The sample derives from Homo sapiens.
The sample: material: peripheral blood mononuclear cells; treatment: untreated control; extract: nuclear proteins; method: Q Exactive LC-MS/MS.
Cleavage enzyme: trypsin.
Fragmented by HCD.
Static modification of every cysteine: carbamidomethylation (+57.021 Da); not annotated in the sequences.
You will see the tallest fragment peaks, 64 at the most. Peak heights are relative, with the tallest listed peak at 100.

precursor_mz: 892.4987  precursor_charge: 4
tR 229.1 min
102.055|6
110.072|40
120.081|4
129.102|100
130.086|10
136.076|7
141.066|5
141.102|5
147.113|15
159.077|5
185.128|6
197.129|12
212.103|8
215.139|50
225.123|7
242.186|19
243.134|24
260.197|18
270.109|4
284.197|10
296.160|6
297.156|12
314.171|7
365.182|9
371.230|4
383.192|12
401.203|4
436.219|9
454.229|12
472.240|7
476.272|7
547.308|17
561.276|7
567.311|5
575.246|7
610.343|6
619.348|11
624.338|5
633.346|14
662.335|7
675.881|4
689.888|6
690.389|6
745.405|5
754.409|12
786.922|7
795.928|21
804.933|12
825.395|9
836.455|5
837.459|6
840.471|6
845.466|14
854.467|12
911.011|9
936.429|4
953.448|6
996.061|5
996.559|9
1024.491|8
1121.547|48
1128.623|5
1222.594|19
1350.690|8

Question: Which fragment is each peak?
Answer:
y1 +K 147.113
y2 +L 260.197
y4 +SE 476.272
y5 +A 547.308
y6 +D 662.335
y7 +Y 825.395
y8 +Q 953.448
y9 +A 1024.491
y10 +P 1121.547
y10²⁺ 561.276
y11 +T 1222.594
y12 +K 1350.690
b2 +EL 243.134
b3 +A 314.171
b4 +S 401.203
b5 +A 472.240
b12 1128.623
b13²⁺ +H 633.346
b14²⁺ +L 689.888
b15²⁺ +E 754.409
b16²⁺ +T 804.933
b17²⁺ +V 854.467
b18²⁺ +I 911.011
b20²⁺ +LG 996.061
y1-H2O 129.102
y1-NH3 130.086
y2-H2O 242.186
y3-H2O 371.230
y8-NH3 936.429
b2-H2O 225.123
b3-H2O 296.160
b4-H2O 383.192
b5-H2O 454.229
b6-H2O 567.311
b13-H2O²⁺ 624.338
b15-H2O²⁺ 745.405
b16-H2O²⁺ 795.928
b17-H2O²⁺ 845.466
a1 102.055
a2 215.139
int AS-H2O 141.066
int AS 159.077
int LA 185.128
int ILG 284.197
int PAQ 297.156
int PAQYD 575.246
immonium H 110.072
immonium Y 136.076
b14²⁺ isotope 690.389
b20²⁺ isotope 996.559

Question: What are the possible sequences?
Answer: ELASALKSALSGHLETVILGLLKTPAQYDASELK
Conf.: 99%

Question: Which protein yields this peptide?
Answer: Annexin A2 (ANXA2, P07355), residues 82 to 115 (shared; other genes: 1).

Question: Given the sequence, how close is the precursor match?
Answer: Using the theoretical m/z of 892.4975, one obtains an error of +1.4 ppm.

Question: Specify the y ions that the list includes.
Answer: y1, y2, y4, y5, y6, y7, y8, y9, y10, y11 and y12.

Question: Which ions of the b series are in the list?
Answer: b2, b3, b4, b5, b12, b13, b14, b15, b16, b17, b18 and b20.